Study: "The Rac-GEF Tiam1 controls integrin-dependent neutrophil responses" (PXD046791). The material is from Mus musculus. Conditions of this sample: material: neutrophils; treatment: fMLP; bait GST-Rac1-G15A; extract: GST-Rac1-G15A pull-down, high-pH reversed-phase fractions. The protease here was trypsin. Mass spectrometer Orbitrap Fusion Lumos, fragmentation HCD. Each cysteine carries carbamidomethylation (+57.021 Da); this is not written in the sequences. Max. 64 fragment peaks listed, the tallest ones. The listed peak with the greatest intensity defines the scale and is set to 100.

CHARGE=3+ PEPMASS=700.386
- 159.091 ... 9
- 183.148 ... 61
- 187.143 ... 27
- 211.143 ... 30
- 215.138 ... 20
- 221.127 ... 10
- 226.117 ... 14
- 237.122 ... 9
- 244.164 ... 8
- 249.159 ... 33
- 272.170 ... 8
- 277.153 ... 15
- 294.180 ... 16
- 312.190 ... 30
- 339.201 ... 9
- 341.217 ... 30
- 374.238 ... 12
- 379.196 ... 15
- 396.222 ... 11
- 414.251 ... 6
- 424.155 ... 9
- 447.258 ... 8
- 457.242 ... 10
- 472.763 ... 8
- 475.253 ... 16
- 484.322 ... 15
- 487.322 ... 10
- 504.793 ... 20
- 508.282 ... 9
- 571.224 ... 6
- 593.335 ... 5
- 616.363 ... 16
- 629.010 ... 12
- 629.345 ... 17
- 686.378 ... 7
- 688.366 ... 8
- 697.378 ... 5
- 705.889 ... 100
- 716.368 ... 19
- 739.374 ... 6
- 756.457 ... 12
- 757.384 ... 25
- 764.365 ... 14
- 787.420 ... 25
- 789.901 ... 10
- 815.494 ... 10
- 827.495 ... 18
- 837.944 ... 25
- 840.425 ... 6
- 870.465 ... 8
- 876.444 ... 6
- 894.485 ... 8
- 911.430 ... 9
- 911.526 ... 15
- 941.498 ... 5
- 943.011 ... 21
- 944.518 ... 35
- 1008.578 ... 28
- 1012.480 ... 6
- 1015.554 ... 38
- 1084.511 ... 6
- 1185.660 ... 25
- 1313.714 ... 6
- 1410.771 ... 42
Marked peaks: none made
Ranking: unidentified